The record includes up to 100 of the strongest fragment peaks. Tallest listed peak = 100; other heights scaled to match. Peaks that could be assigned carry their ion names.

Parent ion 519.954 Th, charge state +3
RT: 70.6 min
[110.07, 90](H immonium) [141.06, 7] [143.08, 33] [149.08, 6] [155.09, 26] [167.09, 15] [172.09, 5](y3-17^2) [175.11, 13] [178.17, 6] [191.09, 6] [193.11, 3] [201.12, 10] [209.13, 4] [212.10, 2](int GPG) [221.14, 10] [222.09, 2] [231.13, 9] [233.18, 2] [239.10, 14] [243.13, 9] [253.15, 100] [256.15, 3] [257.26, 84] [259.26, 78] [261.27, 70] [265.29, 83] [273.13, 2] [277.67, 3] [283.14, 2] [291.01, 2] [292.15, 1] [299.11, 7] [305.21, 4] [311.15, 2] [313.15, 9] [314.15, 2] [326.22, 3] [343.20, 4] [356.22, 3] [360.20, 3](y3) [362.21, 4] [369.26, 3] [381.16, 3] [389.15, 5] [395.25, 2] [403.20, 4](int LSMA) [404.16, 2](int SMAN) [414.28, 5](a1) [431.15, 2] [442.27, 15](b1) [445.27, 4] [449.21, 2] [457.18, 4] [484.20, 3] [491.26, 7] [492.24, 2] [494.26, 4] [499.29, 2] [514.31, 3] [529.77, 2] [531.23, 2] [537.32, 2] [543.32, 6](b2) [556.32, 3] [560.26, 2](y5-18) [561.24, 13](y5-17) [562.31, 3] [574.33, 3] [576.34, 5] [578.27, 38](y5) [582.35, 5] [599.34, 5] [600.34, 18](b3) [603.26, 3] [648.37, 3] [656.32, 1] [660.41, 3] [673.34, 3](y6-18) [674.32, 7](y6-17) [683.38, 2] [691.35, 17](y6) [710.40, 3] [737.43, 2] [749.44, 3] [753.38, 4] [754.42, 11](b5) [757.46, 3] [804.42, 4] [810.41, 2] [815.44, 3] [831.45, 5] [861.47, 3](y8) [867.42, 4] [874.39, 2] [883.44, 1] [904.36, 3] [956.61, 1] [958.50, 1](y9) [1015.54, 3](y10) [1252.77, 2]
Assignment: [TMTpro]-HTGPGLLSMANR - 0.99
Modified residues: a TMTpro tag on the N-terminus
Formula: C60[13C]7H113N19[15N]2O19S
Monoisotopic mass: 1556.8418 Da
Residues the ladder does not order: S8-M9, A10-R12

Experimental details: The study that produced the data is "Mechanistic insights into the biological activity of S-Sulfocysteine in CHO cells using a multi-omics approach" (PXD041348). The origin of the sample is Cricetulus griseus. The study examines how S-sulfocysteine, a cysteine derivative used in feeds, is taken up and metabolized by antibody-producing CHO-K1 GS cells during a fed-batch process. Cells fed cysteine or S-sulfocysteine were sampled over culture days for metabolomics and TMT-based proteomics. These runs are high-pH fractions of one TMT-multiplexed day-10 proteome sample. Sample conditions: run type: fraction series; strain: CHO-K1 GS; material: cells; extract: tryptic peptides, high pH reversed-phase fraction; fraction: fraction 4. Protein digestion was performed with trypsin. Acquired on timsTOF Pro.